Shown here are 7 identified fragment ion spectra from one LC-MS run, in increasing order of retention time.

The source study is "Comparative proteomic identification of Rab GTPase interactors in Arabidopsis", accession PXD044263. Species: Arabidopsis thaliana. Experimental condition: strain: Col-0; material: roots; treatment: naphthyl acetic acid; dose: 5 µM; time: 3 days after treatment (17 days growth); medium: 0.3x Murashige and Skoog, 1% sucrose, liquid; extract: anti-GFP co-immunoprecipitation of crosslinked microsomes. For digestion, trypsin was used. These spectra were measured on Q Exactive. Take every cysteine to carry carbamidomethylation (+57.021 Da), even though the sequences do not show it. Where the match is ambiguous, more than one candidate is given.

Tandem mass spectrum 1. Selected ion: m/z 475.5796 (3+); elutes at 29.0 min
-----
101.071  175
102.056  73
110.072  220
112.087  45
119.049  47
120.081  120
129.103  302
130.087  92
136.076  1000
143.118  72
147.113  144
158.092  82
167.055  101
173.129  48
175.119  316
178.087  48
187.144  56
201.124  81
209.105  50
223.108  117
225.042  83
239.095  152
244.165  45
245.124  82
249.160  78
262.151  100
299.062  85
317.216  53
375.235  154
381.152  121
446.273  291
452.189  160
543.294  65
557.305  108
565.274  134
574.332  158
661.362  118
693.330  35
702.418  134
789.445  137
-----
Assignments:
- Q immonium, 101.07
- E immonium, 102.06
- H immonium, 110.07
- R-NH3 immonium, 112.09
- y1-NH3, 158.09
- y1, 175.12
- y2-NH3, 245.12
- y2, 262.15
- y3, 375.24
- b3, 381.15
- y4, 446.27
- b4, 452.19
- y5-NH3, 557.31
- b5, 565.27
- y5, 574.33
- y6, 661.36
- b6, 693.33
Top hit: NEHALQASQALSR
Conf.: 99%

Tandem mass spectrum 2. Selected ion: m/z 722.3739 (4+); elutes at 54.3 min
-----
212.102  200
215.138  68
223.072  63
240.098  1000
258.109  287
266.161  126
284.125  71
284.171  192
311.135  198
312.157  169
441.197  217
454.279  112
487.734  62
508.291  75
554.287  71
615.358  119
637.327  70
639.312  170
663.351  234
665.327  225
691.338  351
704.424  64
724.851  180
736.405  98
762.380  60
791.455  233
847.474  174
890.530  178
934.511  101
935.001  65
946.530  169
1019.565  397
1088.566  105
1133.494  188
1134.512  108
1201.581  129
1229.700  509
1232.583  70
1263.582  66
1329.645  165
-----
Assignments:
- b2-H2O, 240.10
- b2, 258.11
- y2-H2O, 266.16
- internal PGE, 284.13
- y2, 284.17
- b3-H2O, 311.14
- internal PVD, 312.16
- internal PVDE, 441.20
- y4, 454.28
- internal PVDEI, 554.29
- y11²⁺, 615.36
- internal PGELNQ, 639.31
- internal PIEVSH, 663.35
- internal PVDEIH, 691.34
- y6, 704.42
- y13²⁺, 736.41
- y7, 791.46
- y8, 890.53
- y17²⁺, 934.51
- y9, 1019.57
- y11, 1229.70
Top hit: EQAPVDEIHPGELNQPIEVSHLAVHK
Conf.: 90%

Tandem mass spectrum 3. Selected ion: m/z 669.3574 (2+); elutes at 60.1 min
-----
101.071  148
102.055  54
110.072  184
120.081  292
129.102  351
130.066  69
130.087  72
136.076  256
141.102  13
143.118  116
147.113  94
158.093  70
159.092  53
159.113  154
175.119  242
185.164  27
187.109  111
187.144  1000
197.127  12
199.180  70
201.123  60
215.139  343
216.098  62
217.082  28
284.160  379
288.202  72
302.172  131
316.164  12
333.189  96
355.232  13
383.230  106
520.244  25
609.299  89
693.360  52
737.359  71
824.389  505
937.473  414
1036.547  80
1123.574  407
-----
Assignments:
- Q immonium, 101.07
- E immonium, 102.06
- F immonium, 120.08
- y1-NH3, 158.09
- internal SV-CO, 159.11
- y1, 175.12
- internal SV, 187.11
- a2, 187.14
- b2-H2O, 197.13
- internal LS, 201.12
- b2, 215.14
- internal SQ, 216.10
- internal ES, 217.08
- b3-H2O, 284.16
- b3, 302.17
- y3-NH3, 316.16
- y3, 333.19
- b4-H2O, 383.23
- y5, 609.30
- y6, 737.36
- y7, 824.39
- y8, 937.47
- y9, 1036.55
- y10, 1123.57
Top hit: TLSVISQFESAR
Conf.: 99%

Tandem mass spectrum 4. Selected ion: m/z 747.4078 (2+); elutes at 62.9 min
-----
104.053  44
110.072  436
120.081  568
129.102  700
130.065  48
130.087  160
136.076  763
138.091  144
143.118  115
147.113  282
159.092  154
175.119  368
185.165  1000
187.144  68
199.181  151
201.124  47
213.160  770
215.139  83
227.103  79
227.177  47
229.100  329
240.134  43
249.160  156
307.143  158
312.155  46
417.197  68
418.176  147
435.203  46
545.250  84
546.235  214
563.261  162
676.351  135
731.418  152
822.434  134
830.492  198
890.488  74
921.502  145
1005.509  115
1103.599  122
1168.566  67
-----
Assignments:
- y1-H2O, 129.10
- y1-NH3, 130.09
- Y immonium, 136.08
- y1, 147.11
- a2, 185.17
- internal TL-CO, 187.14
- internal LI-CO, 199.18
- b2, 213.16
- internal TL, 215.14
- internal LI, 227.18
- y2, 307.14
- y3-NH3, 418.18
- y3, 435.20
- y4-H2O, 545.25
- y4-NH3, 546.24
- y4, 563.26
- y5, 676.35
- y7, 890.49
- y8, 1005.51
- y9, 1168.57
Top hit: IVLYDTLIQQCK
Conf.: 99%

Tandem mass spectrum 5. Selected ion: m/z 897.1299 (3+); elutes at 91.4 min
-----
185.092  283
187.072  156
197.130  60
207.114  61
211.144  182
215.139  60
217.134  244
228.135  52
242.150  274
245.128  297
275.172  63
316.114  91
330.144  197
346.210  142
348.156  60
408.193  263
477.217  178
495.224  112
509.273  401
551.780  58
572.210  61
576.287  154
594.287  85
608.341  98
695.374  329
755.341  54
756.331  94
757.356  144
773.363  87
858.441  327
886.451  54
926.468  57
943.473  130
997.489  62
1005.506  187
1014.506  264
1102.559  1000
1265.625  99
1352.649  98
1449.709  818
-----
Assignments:
- internal PS, 185.09
- internal IP, 211.14
- internal PF-CO, 217.13
- internal IN, 228.14
- b3, 242.15
- internal PF, 245.13
- y3, 275.17
- internal PSY-H2O, 330.14
- y4, 346.21
- internal PSY, 348.16
- internal YPF, 408.19
- internal SYPF, 495.22
- y5, 509.27
- y10²⁺, 551.78
- y6, 608.34
- y7, 695.37
- internal PSYPFY, 755.34
- internal PFYSVY, 757.36
- y8, 858.44
- b11, 943.47
- b12-NH3, 997.49
- y9, 1005.51
- b12, 1014.51
- y10, 1102.56
- y11, 1265.63
- y12, 1352.65
- y13, 1449.71
Top hit: GAIINMGSGAAALIPSYPFYSVYAGAK
Conf.: 99%

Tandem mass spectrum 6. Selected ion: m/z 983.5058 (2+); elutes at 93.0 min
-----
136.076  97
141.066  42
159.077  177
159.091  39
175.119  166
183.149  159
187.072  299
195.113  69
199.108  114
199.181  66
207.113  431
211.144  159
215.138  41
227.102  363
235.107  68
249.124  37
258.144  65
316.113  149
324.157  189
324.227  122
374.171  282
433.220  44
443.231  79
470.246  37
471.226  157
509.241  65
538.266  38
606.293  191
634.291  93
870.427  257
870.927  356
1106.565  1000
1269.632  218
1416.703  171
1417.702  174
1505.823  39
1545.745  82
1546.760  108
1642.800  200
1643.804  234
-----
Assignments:
- Y immonium, 136.08
- W immonium, 159.09
- y1, 175.12
- internal LP-CO, 183.15
- internal PP, 195.11
- internal PE-CO, 199.11
- a2, 199.18
- internal FS-CO, 207.11
- internal LP, 211.14
- internal PE, 227.10
- internal FS, 235.11
- internal PPE, 324.16
- b3, 324.23
- y3-NH3, 374.17
- internal PPEF, 471.23
- y4, 538.27
- internal PPEFY, 634.29
- y14²⁺, 870.43
- y14²⁺+i, 870.93
- y9, 1106.57
- y10, 1269.63
- y11, 1416.70
- y11+i, 1417.70
- y12, 1545.75
- y12+i, 1546.76
- y13, 1642.80
- y13+i, 1643.80
Top hit: LLPPEFYPSWVVFSER
Conf.: 99%

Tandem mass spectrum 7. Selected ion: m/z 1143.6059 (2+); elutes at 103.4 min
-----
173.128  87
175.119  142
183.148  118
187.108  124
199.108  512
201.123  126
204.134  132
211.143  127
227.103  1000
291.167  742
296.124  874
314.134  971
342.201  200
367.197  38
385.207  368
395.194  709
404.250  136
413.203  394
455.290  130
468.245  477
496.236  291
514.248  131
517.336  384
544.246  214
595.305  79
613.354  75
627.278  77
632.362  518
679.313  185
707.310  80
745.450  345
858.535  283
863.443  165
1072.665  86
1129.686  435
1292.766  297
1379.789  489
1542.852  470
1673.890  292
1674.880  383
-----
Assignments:
- a2, 173.13
- y2-NH3, 187.11
- internal TP, 199.11
- b2, 201.12
- y2, 204.13
- internal PE, 227.10
- y3, 291.17
- internal PES-H2O, 296.12
- internal PES, 314.13
- internal LLD, 342.20
- y4, 404.25
- internal PESV, 413.20
- internal LLLD, 455.29
- b5-H2O, 496.24
- b5, 514.25
- y5, 517.34
- internal PESVM, 544.25
- b6-H2O, 595.31
- y6, 632.36
- internal PESVMY, 707.31
- y7, 745.45
- y8, 858.54
- y10, 1072.67
- y11, 1129.69
- y12, 1292.77
- y13, 1379.79
- y14, 1542.85
- y15, 1673.89
- y15+i, 1674.88
Top hit: VTPESVMYSYGTLLLDLLSGK
Conf.: 99%